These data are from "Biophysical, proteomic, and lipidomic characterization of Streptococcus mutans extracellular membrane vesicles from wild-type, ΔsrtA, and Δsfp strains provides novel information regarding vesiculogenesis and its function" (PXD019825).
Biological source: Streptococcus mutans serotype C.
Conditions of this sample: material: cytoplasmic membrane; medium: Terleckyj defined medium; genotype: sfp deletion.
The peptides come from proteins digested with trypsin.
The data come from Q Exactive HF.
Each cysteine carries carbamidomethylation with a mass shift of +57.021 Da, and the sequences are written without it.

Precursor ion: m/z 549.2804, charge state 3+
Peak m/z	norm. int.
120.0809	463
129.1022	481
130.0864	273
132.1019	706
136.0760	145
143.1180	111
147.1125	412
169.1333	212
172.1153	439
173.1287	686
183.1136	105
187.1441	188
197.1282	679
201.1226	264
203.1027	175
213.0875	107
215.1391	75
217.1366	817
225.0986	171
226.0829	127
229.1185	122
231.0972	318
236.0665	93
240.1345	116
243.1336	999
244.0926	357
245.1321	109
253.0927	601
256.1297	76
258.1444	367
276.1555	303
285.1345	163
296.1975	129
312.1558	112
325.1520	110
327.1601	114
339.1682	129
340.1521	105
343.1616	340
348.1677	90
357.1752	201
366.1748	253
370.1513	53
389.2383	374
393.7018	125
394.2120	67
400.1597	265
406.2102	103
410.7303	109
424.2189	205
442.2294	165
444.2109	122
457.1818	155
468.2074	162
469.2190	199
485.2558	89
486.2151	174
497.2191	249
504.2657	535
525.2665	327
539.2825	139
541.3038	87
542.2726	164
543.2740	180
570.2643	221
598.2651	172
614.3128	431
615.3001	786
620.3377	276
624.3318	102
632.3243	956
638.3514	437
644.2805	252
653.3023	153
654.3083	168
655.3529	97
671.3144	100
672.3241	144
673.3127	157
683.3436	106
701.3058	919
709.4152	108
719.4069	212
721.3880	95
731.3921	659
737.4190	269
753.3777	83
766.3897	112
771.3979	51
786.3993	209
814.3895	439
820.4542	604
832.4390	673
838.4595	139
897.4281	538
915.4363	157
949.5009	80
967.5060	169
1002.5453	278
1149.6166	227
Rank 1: MIDHFGITVQDLEK
Assignment confidence: confident
Modified residues: none
Explained intensity: 49%
Cleavages seen: 11 of 13
Protein: VOC domain-containing protein (SMU_1681c, Q8DSS8)
Location: 1-14
What each peak is:
120.0809  imm(F)
129.1022  y1-H2O
130.0864  y1-NH3
147.1125  y1
217.1366  a2
245.1321  b2
258.1444  y2-H2O
276.1555  y2
343.1616  int(VQD)
357.1752  int(QDL)
366.1748  int(IDH)
389.2383  y3
400.1597  int(DHF)
444.2109  int(TVQD)
457.1818  int(DHFG)
469.2190  a4
486.2151  int(QDLE)
497.2191  b4
504.2657  y4
543.2740  prec-H2O+++
614.3128  y5-H2O
615.3001  y5-NH3
632.3243  y5
644.2805  b5
673.3127  a6
701.3058  b6
731.3921  y6
786.3993  a7
814.3895  b7
832.4390  y7
897.4281  b8-H2O
915.4363  b8
1002.5453  y9
1149.6166  y10